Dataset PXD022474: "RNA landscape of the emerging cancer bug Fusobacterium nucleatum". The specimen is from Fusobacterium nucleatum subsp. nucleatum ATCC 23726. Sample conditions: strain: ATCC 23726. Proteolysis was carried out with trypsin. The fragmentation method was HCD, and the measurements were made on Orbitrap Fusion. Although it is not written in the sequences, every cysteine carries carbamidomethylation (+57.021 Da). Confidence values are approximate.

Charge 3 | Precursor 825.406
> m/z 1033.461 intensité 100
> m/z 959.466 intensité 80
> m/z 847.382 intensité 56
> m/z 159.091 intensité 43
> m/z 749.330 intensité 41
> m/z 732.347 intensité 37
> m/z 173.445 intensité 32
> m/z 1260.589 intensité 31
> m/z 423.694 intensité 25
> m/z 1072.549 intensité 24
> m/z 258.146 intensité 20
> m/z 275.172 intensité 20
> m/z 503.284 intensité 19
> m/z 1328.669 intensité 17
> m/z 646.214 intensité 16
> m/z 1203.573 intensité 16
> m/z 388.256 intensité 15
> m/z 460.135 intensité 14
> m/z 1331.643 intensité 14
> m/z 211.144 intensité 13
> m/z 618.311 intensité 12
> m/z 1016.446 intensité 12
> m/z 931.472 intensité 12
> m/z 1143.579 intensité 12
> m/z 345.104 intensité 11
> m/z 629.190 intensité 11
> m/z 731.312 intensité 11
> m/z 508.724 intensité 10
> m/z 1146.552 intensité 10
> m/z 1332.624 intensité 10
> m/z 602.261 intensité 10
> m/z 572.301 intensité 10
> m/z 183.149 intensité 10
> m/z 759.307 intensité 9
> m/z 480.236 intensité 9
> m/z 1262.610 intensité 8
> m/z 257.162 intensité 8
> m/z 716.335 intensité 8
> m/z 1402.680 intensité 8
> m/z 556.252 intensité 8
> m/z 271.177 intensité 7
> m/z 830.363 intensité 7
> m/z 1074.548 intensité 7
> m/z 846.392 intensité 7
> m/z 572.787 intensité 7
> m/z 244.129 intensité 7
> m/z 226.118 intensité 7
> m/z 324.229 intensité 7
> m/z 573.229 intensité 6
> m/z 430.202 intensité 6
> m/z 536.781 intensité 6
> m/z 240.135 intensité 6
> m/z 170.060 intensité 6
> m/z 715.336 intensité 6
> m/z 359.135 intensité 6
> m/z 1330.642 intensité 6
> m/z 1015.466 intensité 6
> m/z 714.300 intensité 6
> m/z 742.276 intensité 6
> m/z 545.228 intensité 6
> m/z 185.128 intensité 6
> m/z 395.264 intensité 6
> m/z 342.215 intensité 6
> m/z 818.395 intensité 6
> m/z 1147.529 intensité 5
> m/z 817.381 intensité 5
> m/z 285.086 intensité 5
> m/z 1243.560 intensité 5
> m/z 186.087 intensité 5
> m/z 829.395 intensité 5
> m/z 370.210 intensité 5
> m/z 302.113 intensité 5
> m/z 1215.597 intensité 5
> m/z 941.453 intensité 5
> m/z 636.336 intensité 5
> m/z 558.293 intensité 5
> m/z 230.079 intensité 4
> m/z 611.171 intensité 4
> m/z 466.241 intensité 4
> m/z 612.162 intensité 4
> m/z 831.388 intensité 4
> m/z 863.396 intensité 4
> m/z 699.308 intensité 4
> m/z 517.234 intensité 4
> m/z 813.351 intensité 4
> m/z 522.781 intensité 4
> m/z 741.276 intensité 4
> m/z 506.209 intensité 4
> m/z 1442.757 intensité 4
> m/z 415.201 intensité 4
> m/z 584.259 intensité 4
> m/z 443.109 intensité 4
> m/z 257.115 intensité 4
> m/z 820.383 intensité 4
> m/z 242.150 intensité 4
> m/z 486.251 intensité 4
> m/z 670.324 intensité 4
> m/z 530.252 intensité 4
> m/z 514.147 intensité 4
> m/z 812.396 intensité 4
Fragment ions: 275.172 = y2, 388.256 = y3, 503.284 = y4, 618.311 = y5, 732.347 = y6, 847.382 = y7, 1033.461 = y8, 517.234 = y8 2+, 1146.552 = y9, 1203.573 = y10, 1260.589 = y11, 1331.643 = y12, 1402.680 = y13, 244.129 = b2, 430.202 = b3, 602.261 = b5, 749.330 = b6, 846.392 = b7, 423.694 = b7 2+, 959.466 = b8, 480.236 = b8 2+, 1072.549 = b9, 536.781 = b9 2+, 1143.579 = b10, 572.301 = b10 2+, 636.336 = b12 2+, 1328.669 = b13, 257.162 = y2-H2O, 258.146 = y2-NH3, 486.251 = y4-NH3, 715.336 = y6-NH3, 830.363 = y7-NH3, 1015.466 = y8-H2O, 1016.446 = y8-NH3, 508.724 = y8-NH3 2+, 1243.560 = y11-NH3, 226.118 = b2-H2O, 731.312 = b6-H2O, 941.453 = b8-H2O, 931.472 = a8, 183.149 = internal PI-CO, 185.128 = internal IA, 186.087 = internal AGG, 211.144 = internal PI, 230.079 = internal DN, 242.150 = internal IQ, 302.113 = internal WD, 324.229 = internal PII, 345.104 = internal DND, 359.135 = internal WGD, 395.264 = internal PIIA, 415.201 = internal IWD, 460.135 = internal DNDD, 506.209 = internal WGDF, 159.091 = imm(W)
Call: DKWGDFPIIAAGGIWDNDDIQK - confident, 99%
Chemical formula: C113H164N28O35; Theoretical neutral mass: 2473.1914 Da; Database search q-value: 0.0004; Source protein: Oxidoreductase, 2-nitropropane dioxygenase family protein (HMPREF0397_0307, D5RAS2); Measured neutral mass: 2473.196 Da; Order taken from the database: D1-K2, G4-D5, Q21-K22